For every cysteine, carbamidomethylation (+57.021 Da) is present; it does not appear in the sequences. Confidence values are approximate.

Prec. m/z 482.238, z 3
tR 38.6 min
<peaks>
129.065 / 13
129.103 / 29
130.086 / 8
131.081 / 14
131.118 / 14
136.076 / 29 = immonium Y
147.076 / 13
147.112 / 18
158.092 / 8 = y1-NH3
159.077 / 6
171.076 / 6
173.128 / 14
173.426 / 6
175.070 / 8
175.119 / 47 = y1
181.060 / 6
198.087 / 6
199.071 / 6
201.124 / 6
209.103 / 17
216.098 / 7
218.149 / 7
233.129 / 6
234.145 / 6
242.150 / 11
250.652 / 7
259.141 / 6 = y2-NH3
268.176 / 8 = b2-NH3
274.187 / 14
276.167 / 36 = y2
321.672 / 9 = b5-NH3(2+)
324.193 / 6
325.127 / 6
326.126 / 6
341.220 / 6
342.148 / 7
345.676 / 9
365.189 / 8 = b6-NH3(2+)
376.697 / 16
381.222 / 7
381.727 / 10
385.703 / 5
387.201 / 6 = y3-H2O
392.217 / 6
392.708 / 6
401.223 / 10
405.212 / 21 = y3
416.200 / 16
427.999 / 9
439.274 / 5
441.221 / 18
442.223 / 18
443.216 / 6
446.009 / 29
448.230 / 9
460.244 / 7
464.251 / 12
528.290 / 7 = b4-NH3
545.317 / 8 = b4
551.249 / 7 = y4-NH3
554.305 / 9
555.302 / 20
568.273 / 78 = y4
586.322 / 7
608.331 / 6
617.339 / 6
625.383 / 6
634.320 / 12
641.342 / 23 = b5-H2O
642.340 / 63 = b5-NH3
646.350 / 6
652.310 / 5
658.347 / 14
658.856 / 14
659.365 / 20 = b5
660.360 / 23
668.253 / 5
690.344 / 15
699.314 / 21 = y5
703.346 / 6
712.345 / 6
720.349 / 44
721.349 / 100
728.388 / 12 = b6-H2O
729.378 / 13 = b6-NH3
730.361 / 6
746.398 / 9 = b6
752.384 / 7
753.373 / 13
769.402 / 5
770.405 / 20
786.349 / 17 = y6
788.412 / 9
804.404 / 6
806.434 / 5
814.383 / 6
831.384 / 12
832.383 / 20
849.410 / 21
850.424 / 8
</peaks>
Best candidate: KRPYNSMYETR
Certainty: firm, 99%
Elemental formula: C62H97N19O19S
Theoretical neutral mass: 1443.6929 Da
Explained intensity: 33%
Bond coverage: 7 of 10
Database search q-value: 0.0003
Species: Homo sapiens
Measured neutral mass: 1443.692 Da

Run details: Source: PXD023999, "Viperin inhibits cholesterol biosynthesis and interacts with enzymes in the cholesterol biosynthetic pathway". The sample under study is from Homo sapiens. The study asks how the antiviral protein viperin affects cholesterol biosynthesis and which proteins it binds. FLAG-tagged viperin or empty vector was expressed in HEK293T cells, and anti-FLAG immunoprecipitates were analysed by label-free proteomics in triplicate to define the viperin interactome. Conditions of this sample: strain: HEK293T; material: cells; genotype: 3x-FLAG-viperin overexpression; treatment: anti-FLAG pull-down; extract: anti-FLAG immunoprecipitation. Digestion protease: trypsin. Precursors were fragmented using HCD; instrument: Orbitrap Fusion.